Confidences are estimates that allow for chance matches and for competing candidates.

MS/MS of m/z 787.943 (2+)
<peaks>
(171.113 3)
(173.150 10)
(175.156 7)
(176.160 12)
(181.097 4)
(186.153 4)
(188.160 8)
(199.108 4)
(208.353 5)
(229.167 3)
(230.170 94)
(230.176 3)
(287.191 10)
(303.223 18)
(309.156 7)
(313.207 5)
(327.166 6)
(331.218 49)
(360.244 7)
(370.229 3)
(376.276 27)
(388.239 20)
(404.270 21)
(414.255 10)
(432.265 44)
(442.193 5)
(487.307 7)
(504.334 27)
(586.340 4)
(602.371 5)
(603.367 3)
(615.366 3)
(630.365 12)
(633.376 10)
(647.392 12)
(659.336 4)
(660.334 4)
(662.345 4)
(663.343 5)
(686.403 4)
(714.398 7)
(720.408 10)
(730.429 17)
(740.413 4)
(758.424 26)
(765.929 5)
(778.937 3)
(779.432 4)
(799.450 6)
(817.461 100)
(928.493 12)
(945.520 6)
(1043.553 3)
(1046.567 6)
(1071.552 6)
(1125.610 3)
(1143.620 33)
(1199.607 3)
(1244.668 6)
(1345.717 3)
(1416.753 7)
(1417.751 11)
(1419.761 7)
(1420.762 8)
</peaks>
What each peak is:
376.28 → y1 +K(tmt)
504.33 → y2 +Q
633.38 → y3 +E
720.41 → y4 +S
817.46 → y5 +P
945.52 → y6 +Q
1046.57 → y7 +T
1143.62 → y8 +P
1244.67 → y9 +T
331.22 → b1 +(tmt)-T
432.27 → b2 +T
630.37 → b4 +PT
758.42 → b5 +Q
1071.55 → b8 +PSE
1199.61 → b9 +Q
487.31 → y2-NH3
615.37 → y3-H2O
799.45 → y5-H2O
928.49 → y6-NH3
1125.61 → y8-H2O
414.26 → b2-H2O
740.41 → b5-H2O
303.22 → a1
404.27 → a2
602.37 → a4
730.43 → a5
1043.55 → a8
778.94 → p-H2O++
779.43 → p-NH3++
171.11 → TP-CO internal
181.10 → TP-H2O internal
199.11 → TP internal
309.16 → PTQ-H2O internal
327.17 → PTQ internal
442.19 → QPSE internal
230.17 → intact tag
Candidate sequences:
- (tmt)-TTPTQPSEQK(tmt), 0.99
PTMs: a TMT 6/10/11-plex tag on the N-terminus and a TMT 6/10/11-plex tag on K10
Calculated mass: 1573.8717 Da

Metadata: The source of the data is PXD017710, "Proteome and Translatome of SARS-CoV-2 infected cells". Source species: Homo sapiens. Sample details: run type: fraction series; material: cells; fraction: 3. Peptides were generated by digestion with trypsin. Instrument used: Q Exactive HF. Fragmentation used: HCD.